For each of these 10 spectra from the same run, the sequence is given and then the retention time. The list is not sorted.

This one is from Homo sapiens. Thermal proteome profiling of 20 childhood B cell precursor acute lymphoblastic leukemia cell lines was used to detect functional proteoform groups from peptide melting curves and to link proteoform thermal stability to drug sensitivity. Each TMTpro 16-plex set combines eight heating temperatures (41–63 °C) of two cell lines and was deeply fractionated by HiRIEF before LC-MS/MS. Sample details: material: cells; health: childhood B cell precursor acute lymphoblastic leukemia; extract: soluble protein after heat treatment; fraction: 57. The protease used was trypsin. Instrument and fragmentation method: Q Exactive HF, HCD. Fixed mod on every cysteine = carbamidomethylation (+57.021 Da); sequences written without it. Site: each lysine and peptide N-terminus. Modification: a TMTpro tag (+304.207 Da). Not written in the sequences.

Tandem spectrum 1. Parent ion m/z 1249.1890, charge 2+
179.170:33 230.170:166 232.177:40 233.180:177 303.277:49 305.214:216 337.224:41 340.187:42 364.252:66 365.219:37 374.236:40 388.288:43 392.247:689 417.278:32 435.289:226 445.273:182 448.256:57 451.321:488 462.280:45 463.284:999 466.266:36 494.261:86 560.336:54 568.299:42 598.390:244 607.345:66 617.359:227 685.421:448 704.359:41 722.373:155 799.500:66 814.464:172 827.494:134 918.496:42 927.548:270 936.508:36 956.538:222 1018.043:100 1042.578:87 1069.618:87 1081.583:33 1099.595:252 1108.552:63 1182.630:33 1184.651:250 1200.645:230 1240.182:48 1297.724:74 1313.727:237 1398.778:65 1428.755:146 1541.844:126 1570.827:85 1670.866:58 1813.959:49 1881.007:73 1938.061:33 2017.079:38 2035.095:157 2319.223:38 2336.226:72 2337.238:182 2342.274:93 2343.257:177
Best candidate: SAPGPLELDLTGDLESFK
Confidence: 99%
Other candidates: nothing close
What each peak is: tag ion (305.214); internal PLE (340.187); a1 (364.252); internal PGPL (365.219); b1 (392.247); a2 (435.289); b2-H2O (445.273); y1 (451.321); b2 (463.284); internal PGPLE (494.261); b3 (560.336); internal PLELD (568.299); y2 (598.390); internal PGPLEL (607.345); b4 (617.359); y3 (685.421); a6 (799.500); y4 (814.464); b6 (827.494); y5 (927.548); b7 (956.538); y16++ (1018.043); y6 (1042.578); b8 (1069.618); y7-H2O (1081.583); y7 (1099.595); y8-H2O (1182.630); b9 (1184.651); y8 (1200.645); prec-H2O++ (1240.182); b10 (1297.724); y9 (1313.727); b11 (1398.778); y10 (1428.755); y11 (1541.844); b13 (1570.827); y14 (1881.007); y16-H2O (2017.079); y16 (2035.095)
Elution time: 55.6 minutes

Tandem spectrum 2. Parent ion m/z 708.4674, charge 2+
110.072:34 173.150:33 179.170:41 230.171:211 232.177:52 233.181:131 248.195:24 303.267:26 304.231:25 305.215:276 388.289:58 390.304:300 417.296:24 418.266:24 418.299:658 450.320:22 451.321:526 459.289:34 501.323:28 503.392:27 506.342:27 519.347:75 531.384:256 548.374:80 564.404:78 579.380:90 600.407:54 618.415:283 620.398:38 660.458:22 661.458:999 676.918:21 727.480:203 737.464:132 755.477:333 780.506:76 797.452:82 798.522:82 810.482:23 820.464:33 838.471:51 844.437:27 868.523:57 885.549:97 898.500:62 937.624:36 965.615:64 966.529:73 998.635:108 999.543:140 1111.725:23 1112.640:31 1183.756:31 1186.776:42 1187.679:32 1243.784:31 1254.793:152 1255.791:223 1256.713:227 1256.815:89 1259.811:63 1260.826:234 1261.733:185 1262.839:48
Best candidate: ILSHPIK
Confidence: 99%
Other candidates: nothing close
What each peak is: Imm-H (110.072); tag ion (305.215); a1 (390.304); b1 (418.299); y1 (451.321); a2 (503.392); b2 (531.384); y2 (564.404); b3-H2O (600.407); b3 (618.415); y3 (661.458); a4 (727.480); b4-H2O (737.464); b4 (755.477); y4-H2O (780.506); y4 (798.522); y5-NH3 (868.523); y5 (885.549); b6 (965.615); y6 (998.635)
Elution time: 32.1 minutes

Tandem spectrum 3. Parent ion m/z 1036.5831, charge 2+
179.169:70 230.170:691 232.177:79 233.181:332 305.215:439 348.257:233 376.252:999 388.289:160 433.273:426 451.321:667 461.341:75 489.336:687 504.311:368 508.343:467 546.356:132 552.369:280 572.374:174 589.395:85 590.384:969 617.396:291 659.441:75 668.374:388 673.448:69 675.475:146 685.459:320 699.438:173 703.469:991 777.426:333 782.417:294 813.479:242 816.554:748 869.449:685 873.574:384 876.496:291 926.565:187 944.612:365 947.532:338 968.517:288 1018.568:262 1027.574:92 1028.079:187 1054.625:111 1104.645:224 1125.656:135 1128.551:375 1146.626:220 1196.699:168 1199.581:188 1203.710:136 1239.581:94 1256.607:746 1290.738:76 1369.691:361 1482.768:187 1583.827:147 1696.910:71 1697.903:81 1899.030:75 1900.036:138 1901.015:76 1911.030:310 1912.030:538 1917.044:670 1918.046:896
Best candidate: ALTLLGACVSNCGK
Confidence: 99%
Other candidates: nothing close
What each peak is: tag ion (305.215); a1 (348.257); b1 (376.252); y1 (451.321); a2 (461.341); b2 (489.336); y2 (508.343); b3-H2O (572.374); b3 (590.384); y3 (668.374); a4 (675.475); b4-H2O (685.459); b4 (703.469); y4 (782.417); b5 (816.554); y5 (869.449); b6 (873.574); b7 (944.612); y6 (968.517); prec-H2O++ (1027.574); prec-H2O++ iso1 (1028.079); b8 (1104.645); y7 (1128.551); y8 (1199.581); b9 (1203.710); y9-NH3 (1239.581); y9 (1256.607); b10 (1290.738); y10 (1369.691); y11 (1482.768); y12 (1583.827); y13 (1696.910); y13 iso1 (1697.903)
Elution time: 48.0 minutes

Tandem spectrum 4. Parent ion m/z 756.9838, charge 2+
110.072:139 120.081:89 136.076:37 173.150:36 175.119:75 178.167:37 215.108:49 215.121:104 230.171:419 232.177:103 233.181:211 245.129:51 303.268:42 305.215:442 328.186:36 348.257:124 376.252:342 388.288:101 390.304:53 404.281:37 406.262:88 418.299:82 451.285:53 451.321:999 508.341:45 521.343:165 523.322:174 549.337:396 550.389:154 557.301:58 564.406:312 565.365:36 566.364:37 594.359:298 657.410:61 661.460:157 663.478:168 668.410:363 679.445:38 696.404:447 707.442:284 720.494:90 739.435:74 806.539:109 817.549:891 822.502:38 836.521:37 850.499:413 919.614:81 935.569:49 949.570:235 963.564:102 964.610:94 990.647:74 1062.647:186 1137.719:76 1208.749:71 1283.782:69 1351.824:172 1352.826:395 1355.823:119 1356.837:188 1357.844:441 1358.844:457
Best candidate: AFALE[Methyl]VIK
Confidence: 90%
Other candidates: nothing close
What each peak is: Imm-F (120.081); tag ion (305.215); internal ALE[Methyl] (328.186); a1 (348.257); b1 (376.252); y1 (451.321); b2 (523.322); y2 (564.406); a3 (566.364); b3 (594.359); y3 (663.478); a4 (679.445); b4 (707.442); y4 (806.539); a5 (822.502); b5 (850.499); y5 (919.614); b6 (949.570); y6 (990.647); b7 (1062.647); y7 (1137.719)
Elution time: 51.3 minutes

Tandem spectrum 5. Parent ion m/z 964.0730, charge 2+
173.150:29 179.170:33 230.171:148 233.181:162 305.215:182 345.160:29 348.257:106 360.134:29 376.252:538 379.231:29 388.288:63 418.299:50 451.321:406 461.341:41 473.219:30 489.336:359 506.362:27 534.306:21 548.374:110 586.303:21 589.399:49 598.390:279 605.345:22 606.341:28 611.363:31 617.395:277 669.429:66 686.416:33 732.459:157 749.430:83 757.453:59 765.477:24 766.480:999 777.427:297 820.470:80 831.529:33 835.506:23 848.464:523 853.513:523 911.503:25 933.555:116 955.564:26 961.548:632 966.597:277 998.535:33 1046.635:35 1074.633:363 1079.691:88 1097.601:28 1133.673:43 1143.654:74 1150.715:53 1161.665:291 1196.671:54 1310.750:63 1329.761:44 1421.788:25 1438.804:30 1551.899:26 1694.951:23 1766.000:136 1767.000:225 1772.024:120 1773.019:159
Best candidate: ALQCAILSPAFK
Confidence: 99%
Other candidates: nothing close
What each peak is: tag ion (305.215); internal CAI (345.160); a1 (348.257); internal QCA (360.134); b1 (376.252); y1 (451.321); a2 (461.341); internal LQCA (473.219); b2 (489.336); a3 (589.399); y2 (598.390); b3 (617.395); y3 (669.429); a4 (749.430); y4 (766.480); b4 (777.427); a5 (820.470); y5-H2O (835.506); b5 (848.464); y5 (853.513); a6 (933.555); prec-NH3++ (955.564); b6 (961.548); y6 (966.597); a7 (1046.635); b7 (1074.633); y7 (1079.691); a8 (1133.673); b8-H2O (1143.654); y8 (1150.715); b8 (1161.665); y9 (1310.750); b10 (1329.761); y10-NH3 (1421.788); y10 (1438.804); y11 (1551.899)
Elution time: 49.5 minutes

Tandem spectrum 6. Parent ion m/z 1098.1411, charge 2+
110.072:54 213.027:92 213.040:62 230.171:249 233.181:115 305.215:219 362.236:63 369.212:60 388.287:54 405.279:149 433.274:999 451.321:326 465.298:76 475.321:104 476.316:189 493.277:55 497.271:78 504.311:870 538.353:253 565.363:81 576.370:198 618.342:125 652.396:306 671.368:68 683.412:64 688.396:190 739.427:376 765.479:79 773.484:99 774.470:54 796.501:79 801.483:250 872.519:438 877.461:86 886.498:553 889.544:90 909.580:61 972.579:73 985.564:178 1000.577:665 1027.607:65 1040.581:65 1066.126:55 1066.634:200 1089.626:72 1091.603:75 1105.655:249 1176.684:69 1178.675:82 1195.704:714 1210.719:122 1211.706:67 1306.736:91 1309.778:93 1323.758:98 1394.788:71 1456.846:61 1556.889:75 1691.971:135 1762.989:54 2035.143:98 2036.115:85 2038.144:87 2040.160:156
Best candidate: QAPSLAQPLVFSNSK
Confidence: 99%
Other candidates: nothing close
What each peak is: tag ion (305.215); internal APSL (369.212); a1 (405.279); b1 (433.274); y1 (451.321); a2 (476.316); internal PSLAQ (497.271); b2 (504.311); y2 (538.353); y3 (652.396); b4-NH3 (671.368); b4 (688.396); y4 (739.427); a5 (773.484); b5 (801.483); b6 (872.519); y5 (886.498); a7 (972.579); y6 (985.564); b7 (1000.577); prec-NH3++ (1089.626); y8-NH3 (1178.675); y8 (1195.704); b9 (1210.719); y9-NH3 (1306.736); b10 (1309.778); y9 (1323.758); y10 (1394.788); b11 (1456.846); y13 (1691.971)
Elution time: 45.9 minutes

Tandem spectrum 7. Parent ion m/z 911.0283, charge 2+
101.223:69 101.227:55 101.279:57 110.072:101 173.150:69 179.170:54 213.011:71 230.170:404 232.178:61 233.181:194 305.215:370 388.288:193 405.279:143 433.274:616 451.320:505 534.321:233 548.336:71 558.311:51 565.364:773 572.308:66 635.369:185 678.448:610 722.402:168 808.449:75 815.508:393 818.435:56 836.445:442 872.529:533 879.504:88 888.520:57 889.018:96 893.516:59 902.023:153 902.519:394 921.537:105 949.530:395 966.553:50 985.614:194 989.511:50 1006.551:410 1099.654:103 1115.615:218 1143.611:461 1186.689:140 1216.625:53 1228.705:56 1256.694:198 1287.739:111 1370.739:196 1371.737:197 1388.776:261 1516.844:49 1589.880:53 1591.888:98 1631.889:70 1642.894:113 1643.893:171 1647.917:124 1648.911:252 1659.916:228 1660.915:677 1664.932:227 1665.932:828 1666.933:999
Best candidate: QTTSNLGHLNK
Confidence: 99%
Other candidates: nothing close
What each peak is: Imm-H (110.072); tag ion (305.215); a1 (405.279); b1 (433.274); y1 (451.320); b2 (534.321); y2-NH3 (548.336); y2 (565.364); b8++ (572.308); b3 (635.369); y3 (678.448); b4 (722.402); a5 (808.449); y4 (815.508); b5-H2O (818.435); b5 (836.445); y5 (872.529); prec-H2O++ (902.023); prec-NH3++ (902.519); a6 (921.537); b6 (949.530); y6 (985.614); b7 (1006.551); y7 (1099.654); a8 (1115.615); b8 (1143.611); y8 (1186.689); a9 (1228.705); b9 (1256.694); y9 (1287.739); b10 (1370.739); b10 iso1 (1371.737); y10 (1388.776)
Elution time: 25.7 minutes

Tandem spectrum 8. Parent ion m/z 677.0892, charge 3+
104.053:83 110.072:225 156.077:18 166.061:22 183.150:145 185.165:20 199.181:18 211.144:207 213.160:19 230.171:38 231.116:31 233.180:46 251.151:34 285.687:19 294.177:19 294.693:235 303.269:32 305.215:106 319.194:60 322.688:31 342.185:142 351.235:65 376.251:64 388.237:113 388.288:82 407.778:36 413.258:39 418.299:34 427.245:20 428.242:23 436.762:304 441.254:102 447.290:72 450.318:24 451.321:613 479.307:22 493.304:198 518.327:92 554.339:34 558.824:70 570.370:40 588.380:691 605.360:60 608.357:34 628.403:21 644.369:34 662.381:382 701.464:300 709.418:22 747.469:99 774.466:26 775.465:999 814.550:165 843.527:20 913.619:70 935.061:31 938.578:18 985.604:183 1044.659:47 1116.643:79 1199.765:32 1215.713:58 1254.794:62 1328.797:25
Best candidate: AAASGLPLMVIIHK
Confidence: 99%
Other candidates: nothing close
What each peak is: Imm-M (104.053); Imm-H (110.072); internal LP-CO (183.150); internal VI-CO (185.165); internal LP (211.144); internal VI (213.160); internal MV (231.116); internal IH (251.151); y2++ (294.693); tag ion (305.215); internal PLM (342.185); y3++ (351.235); b1 (376.251); y4++ (407.778); internal PLMV (441.254); b2 (447.290); y1 (451.321); b3 (518.327); internal PLMVI (554.339); y2-H2O (570.370); y2 (588.380); b4 (605.360); b5-H2O (644.369); b5 (662.381); y3 (701.464); y11-H2O++ (747.469); b6 (775.465); y4 (814.550); y5 (913.619); b8 (985.604); y6 (1044.659); b9 (1116.643); b10 (1215.713); y8 (1254.794); b11 (1328.797)
Elution time: 50.0 minutes

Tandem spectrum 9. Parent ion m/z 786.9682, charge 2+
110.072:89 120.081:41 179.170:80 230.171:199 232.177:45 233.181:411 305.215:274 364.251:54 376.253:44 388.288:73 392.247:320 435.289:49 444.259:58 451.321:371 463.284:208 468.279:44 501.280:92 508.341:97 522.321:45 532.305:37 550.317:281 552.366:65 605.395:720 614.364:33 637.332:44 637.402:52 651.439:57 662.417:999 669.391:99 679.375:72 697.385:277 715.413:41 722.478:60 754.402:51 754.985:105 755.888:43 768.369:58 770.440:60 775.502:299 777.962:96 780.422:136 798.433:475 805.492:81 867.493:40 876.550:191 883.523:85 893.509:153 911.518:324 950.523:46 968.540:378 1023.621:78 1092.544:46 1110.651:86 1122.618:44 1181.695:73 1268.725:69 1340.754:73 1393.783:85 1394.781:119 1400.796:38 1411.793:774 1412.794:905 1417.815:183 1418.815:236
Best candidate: SASFTLGPGK
Confidence: 99%
Other candidates: nothing close
What each peak is: Imm-F (120.081); tag ion (305.215); a1 (364.251); b1 (392.247); a2 (435.289); y1 (451.321); b2 (463.284); y2 (508.341); a3 (522.321); b3-H2O (532.305); b3 (550.317); y3 (605.395); y4 (662.417); a4 (669.391); b4-H2O (679.375); b4 (697.385); a5 (770.440); y5 (775.502); prec-H2O++ (777.962); b5-H2O (780.422); b5 (798.433); y6 (876.550); a6 (883.523); b6-H2O (893.509); b6 (911.518); b7-H2O (950.523); b7 (968.540); y7 (1023.621); y8 (1110.651); b9 (1122.618); y9 (1181.695)
Elution time: 38.3 minutes

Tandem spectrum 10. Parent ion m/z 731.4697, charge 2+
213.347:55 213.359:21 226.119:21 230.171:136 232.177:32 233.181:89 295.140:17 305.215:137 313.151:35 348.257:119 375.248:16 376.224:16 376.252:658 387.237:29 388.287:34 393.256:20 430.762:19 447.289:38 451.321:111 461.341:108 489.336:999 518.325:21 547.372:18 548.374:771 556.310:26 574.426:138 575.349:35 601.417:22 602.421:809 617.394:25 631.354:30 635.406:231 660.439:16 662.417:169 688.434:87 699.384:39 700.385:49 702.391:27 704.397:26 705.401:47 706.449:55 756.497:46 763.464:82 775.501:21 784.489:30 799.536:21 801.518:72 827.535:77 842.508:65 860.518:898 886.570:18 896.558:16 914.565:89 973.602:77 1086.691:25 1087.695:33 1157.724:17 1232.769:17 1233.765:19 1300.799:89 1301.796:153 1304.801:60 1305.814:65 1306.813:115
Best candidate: ALLPGASPK
Confidence: 99%
Other candidates: nothing close
What each peak is: internal PGA (226.119); tag ion (305.215); internal PGAS (313.151); a1 (348.257); b1 (376.252); y6++ (430.762); y1 (451.321); a2 (461.341); b2 (489.336); y2 (548.374); a3 (574.426); b3 (602.421); y3-H2O (617.394); y3 (635.406); y4-H2O (688.434); y4 (706.449); b5 (756.497); y5 (763.464); a6 (799.536); b6 (827.535); y6-H2O (842.508); y6 (860.518); a7 (886.570); b7-H2O (896.558); b7 (914.565); y7 (973.602); y8 (1086.691); y8 iso1 (1087.695)
Elution time: 38.8 minutes